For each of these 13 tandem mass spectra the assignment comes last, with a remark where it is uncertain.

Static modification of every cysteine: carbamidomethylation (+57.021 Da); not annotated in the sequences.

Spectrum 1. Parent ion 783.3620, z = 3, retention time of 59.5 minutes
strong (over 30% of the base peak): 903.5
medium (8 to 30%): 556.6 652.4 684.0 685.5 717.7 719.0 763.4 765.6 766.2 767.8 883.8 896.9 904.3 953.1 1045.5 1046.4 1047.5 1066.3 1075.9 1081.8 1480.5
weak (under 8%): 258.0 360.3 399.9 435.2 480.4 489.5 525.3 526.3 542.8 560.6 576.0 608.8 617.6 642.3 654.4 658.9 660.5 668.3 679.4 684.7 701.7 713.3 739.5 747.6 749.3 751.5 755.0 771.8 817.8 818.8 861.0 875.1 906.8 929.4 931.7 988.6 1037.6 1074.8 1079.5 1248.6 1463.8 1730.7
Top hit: unknown

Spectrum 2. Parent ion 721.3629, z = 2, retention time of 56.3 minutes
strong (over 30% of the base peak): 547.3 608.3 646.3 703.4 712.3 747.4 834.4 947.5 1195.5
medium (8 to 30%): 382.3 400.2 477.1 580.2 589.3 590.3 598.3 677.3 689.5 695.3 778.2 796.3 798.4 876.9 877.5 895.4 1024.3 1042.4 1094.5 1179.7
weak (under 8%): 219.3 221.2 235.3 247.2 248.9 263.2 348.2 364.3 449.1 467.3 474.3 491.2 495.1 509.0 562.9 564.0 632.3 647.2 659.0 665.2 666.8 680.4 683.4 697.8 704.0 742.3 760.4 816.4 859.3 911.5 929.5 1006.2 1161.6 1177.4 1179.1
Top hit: FVTFLSTVM(ox)HPF
Confidence in the match: very high
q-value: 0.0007 | From protein: Glucose-methanol-choline oxidoreductase N-terminal domain-containing protein (BN1708_015652, A0A0G4M6Y8) | Residues: 430-441 | Organism: Verticillium longisporum | Order not shown by the fragments: F1-V2, P11-F12
Assignments: 219.3 (a2) | 247.2 (b2) | 263.2 (y2) | 348.2 (b3) | 382.3 (y3-H2O) | 400.2 (y3) | 467.3 (a4) | 474.3 (y8++) | 477.1 (b4-H2O) | 495.1 (b4) | 547.3 (y4) | 580.2 (a5) | 589.3 (y10-H2O++) | 590.3 (b5-H2O) | 598.3 (y10++) | 608.3 (b5) | 646.3 (y5) | 647.2 (y5 isotope) | 677.3 (b6-H2O) | 695.3 (b6) | 712.3 (precursor-H2O++) | 747.4 (y6) | 778.2 (b7-H2O) | 796.3 (b7) | 816.4 (y7-H2O) | 834.4 (y7) | 877.5 (b8-H2O) | 895.4 (b8) | 929.5 (y8-H2O) | 947.5 (y8) | 1024.3 (b9-H2O) | 1042.4 (b9) | 1094.5 (y9) | 1161.6 (b10-H2O) | 1179.7 (b10) | 1195.5 (y10)

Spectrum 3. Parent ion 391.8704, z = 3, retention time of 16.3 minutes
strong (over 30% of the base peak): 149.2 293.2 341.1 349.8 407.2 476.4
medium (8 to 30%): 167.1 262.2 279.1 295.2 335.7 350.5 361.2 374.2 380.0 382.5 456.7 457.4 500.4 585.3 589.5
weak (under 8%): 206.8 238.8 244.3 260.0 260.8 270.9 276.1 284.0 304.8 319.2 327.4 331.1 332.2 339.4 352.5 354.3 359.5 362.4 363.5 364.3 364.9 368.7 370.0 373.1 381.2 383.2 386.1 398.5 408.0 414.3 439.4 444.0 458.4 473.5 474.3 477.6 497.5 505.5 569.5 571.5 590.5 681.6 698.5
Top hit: RNGEQLDVSR
Confidence in the match: very high
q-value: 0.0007 | Order not shown by the fragments: R1-E4, S9-R10
Assignments: 262.2 (y2) | 293.2 (b5++) | 295.2 (y5++) | 349.8 (b6++) | 359.5 (y6++) | 361.2 (y3) | 362.4 (y3 isotope) | 407.2 (b7++) | 456.7 (b8++) | 457.4 (b4) | 476.4 (y4) | 477.6 (y4 isotope) | 500.4 (b9++ or y9-H2O++) | 585.3 (b5) | 589.5 (y5) | 590.5 (y5 isotope) | 698.5 (b6)

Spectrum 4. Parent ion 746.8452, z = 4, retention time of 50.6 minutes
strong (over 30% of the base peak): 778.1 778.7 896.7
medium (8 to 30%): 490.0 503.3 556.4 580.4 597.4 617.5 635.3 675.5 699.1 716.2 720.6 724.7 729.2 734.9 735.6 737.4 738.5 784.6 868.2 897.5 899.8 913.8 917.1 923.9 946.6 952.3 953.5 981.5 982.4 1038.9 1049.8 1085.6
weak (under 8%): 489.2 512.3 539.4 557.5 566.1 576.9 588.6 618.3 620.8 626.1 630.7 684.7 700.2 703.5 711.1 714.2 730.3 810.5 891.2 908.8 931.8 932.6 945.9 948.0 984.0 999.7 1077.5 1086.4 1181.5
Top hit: QSYQKW(ox)ADAVGDESYAWDALQPHFR
Confidence in the match: moderate
Assignments: 489.2 (b4-H2O) | 512.3 (b8++) | 556.4 (y4) | 557.5 (y4 isotope) | 597.4 (b10++) | 635.3 (b5) | 778.1 (y20-H2O+++) | 810.5 (y13++) | 868.2 (y14++ or y7) | 896.7 (y15++) | 923.9 (y23+++) | 945.9 (y16++) | 981.5 (y17++) | 1038.9 (y18++) | 1077.5 (b9-NH3) | 1085.6 (b19-H2O++)

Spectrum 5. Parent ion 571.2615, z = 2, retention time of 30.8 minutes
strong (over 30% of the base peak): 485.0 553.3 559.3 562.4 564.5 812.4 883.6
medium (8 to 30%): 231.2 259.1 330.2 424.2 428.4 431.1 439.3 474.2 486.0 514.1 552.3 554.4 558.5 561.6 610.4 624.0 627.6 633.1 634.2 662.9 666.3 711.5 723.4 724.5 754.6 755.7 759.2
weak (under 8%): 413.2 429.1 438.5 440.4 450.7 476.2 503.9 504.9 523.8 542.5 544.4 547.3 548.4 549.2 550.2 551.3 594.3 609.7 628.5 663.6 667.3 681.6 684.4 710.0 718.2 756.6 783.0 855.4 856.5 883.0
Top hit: no reliable match

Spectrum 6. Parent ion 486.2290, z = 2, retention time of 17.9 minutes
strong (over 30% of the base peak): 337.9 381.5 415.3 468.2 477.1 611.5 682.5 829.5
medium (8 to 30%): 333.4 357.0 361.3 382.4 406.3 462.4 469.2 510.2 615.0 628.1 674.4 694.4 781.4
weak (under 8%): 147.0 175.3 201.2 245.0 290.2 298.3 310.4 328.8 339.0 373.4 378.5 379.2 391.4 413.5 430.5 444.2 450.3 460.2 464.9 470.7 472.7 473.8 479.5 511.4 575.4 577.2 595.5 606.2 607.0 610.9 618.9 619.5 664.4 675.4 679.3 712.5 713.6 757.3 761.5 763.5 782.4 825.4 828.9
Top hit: AAFATEAM(diox)K
Confidence in the match: high
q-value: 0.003 | From protein: Glucose-methanol-choline oxidoreductase N-terminal domain-containing protein (BN1708_009654, A0A0G4KJM9) | Residues: 518-526 | Organism: Verticillium longisporum | Order not shown by the fragments: none
Assignments: 290.2 (b3) | 310.4 (y2) | 361.3 (b4) | 381.5 (y3) | 382.4 (y3 isotope) | 406.3 (y7-H2O++) | 415.3 (y7++) | 462.4 (b5) | 477.1 (precursor-H2O++) | 510.2 (y4) | 511.4 (y4 isotope) | 611.5 (y5) | 664.4 (y6-H2O) | 682.5 (y6) | 825.4 (b8) | 829.5 (y7)

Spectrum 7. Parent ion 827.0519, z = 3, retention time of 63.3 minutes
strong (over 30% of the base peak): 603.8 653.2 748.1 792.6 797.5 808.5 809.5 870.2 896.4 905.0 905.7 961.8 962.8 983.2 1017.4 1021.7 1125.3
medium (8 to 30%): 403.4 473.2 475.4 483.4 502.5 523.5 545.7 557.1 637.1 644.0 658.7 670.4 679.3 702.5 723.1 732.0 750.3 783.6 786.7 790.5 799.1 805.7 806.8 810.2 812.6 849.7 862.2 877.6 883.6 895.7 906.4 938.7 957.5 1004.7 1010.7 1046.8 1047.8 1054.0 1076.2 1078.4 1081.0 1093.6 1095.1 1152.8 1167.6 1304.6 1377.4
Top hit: DDAAAILEAFQQCN(deam)N(deam)GGTVVLDR
Confidence in the match: high
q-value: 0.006 | From protein: galacturonan 1,4-alpha-galacturonidase (BN1708_007441, A0A0G4MTP7) | Residues: 68-90 | Organism: Verticillium longisporum | Order not shown by the fragments: A5-I6, E8-A9, C13-G17, T18-V20, L21-R23
Assignments: 403.4 (y3) | 557.1 (b6) | 603.8 (y11++) | 670.4 (b7) | 702.5 (y6) | 732.0 (y13++) | 805.7 (y14++) | 870.2 (b9) | 905.7 (y16++) | 961.8 (y17++) | 1017.4 (b10) | 1054.0 (y19++) | 1125.3 (y21++)

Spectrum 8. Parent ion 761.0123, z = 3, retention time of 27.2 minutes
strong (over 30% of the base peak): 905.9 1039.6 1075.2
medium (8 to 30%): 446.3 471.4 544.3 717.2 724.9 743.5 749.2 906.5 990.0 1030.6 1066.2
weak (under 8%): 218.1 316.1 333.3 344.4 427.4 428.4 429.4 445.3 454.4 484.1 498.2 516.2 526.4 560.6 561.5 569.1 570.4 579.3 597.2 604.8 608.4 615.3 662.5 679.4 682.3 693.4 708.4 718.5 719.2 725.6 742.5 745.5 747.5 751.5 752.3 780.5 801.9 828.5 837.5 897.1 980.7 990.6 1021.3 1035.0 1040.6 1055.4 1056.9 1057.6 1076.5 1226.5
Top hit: VLTCYQSTTTADCTAHPAVAN
Confidence in the match: high
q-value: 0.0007 | Order not shown by the fragments: V1-L2, T3-A11, D12-C13, P17-A18
Assignments: 446.3 (a4) | 471.4 (y5) | 604.8 (b11-H2O++) | 608.4 (y6) | 679.4 (y7) | 742.5 (b13-H2O++) | 751.5 (b13++) | 828.5 (b15-H2O++) | 837.5 (b15++) | 905.9 (b16++) | 990.0 (b18++) | 1030.6 (b19-H2O++) | 1035.0 (y19++) | 1039.6 (b19++) | 1055.4 (y10) | 1066.2 (b20-H2O++) | 1075.2 (b20++) | 1226.5 (b11)

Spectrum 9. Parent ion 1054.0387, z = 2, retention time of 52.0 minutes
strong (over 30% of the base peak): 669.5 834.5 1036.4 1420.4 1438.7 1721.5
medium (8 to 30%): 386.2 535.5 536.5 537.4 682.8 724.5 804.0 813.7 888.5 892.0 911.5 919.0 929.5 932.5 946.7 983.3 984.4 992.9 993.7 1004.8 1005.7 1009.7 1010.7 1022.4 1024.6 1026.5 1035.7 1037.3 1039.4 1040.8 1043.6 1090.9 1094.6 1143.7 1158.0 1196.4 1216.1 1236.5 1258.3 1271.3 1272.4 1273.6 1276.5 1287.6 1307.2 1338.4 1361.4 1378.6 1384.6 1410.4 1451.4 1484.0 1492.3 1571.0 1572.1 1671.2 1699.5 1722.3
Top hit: QQQNPTTIVIDSLPDAPAQA
Confidence in the match: low
Assignments: 386.2 (y4) | 669.5 (y7) | 911.5 (b8) | 993.7 (b9-NH3) | 1438.7 (b13)

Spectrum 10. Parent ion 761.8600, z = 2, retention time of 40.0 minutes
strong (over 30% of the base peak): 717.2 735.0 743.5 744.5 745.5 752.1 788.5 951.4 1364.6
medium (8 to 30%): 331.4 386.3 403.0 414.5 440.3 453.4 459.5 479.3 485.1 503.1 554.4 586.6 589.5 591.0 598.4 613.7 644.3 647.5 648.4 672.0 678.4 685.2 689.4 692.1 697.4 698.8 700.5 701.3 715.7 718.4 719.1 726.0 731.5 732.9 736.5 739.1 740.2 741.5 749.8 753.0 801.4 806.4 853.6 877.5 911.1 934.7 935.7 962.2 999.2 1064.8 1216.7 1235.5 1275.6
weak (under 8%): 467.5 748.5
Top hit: SLE(me)DLYAQDANNR
Confidence in the match: moderate
Not ruled out: SLED(me)LYAQDANNR [very low]
Localization is not certain.
Assignments, taking the likeliest candidate: 403.0 (y3) | 554.4 (b5-H2O) | 717.2 (y6) | 788.5 (y7) | 806.4 (b7) | 951.4 (y8)

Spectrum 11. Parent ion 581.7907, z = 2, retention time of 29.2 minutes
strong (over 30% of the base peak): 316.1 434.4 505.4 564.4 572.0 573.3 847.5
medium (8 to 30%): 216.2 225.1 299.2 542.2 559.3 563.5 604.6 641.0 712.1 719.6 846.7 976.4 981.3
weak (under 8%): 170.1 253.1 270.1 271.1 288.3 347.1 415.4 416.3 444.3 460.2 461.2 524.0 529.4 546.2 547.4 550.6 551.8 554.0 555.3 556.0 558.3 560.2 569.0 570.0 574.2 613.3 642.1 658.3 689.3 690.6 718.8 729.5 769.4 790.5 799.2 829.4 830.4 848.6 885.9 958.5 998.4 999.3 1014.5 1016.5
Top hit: WEQN(deam)VASSIK
Confidence in the match: high
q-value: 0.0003 | Order not shown by the fragments: S7-I9
Assignments: 288.3 (a2) | 299.2 (b2-NH3) | 316.1 (b2) | 434.4 (y4) | 444.3 (b3) | 505.4 (y5) | 542.2 (b4-NH3) | 559.3 (b4) | 560.2 (b4 isotope) | 573.3 (precursor-H2O++) | 604.6 (y6) | 658.3 (b5) | 719.6 (y7) | 729.5 (b6) | 830.4 (y8-NH3) | 847.5 (y8) | 848.6 (y8 isotope) | 958.5 (y9-H2O) | 976.4 (y9) | 1016.5 (b9)

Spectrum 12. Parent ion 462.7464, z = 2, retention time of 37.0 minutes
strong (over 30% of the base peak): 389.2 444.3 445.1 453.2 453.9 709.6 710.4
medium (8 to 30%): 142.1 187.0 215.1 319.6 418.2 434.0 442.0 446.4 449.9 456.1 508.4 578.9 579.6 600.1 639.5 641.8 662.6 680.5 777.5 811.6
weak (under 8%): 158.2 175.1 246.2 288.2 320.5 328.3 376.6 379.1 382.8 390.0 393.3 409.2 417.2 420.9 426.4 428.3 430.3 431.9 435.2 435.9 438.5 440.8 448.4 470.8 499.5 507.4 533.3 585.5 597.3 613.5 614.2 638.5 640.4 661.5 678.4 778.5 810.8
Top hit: ITMAN(deam)FVK
Confidence in the match: high
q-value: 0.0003 | Order not shown by the fragments: M3-A4, V7-K8
Assignments: 215.1 (b2) | 246.2 (y2) | 328.3 (b3-H2O) | 393.3 (y3) | 417.2 (b4) | 453.9 (precursor-H2O++) | 508.4 (y4) | 661.5 (b6-H2O) | 710.4 (y6) | 811.6 (y7)

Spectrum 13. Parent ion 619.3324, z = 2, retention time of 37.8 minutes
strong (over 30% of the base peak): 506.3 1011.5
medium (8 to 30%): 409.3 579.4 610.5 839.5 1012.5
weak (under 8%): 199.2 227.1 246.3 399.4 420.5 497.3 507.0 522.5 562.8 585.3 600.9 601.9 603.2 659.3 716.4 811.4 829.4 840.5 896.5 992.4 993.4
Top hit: LIN(deam)GPYGIYAR
Confidence in the match: very high
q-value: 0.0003 | Order not shown by the fragments: P5-Y6, A10-R11
Assignments: 199.2 (a2) | 227.1 (b2) | 246.3 (y2) | 399.4 (b4) | 409.3 (y3) | 420.5 (y7++) | 506.3 (y9++) | 522.5 (y4) | 562.8 (y10++) | 579.4 (y5) | 610.5 (precursor-H2O++) | 659.3 (b6) | 716.4 (b7) | 811.4 (b8-H2O) | 829.4 (b8) | 839.5 (y7) | 840.5 (y7 isotope) | 896.5 (y8) | 1011.5 (y9) | 1012.5 (y9 isotope)

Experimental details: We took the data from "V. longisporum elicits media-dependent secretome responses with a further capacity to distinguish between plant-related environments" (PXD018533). Sample species: Verticillium longisporum. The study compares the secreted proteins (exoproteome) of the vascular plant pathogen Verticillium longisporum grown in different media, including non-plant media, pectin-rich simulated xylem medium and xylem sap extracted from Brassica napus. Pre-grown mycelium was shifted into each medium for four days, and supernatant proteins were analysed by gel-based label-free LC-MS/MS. Proteolysis was carried out with trypsin. MS instrument: LTQ Orbitrap Velos | fragmentation: CID. MS2 resolution: low (0.5 m/z tolerance).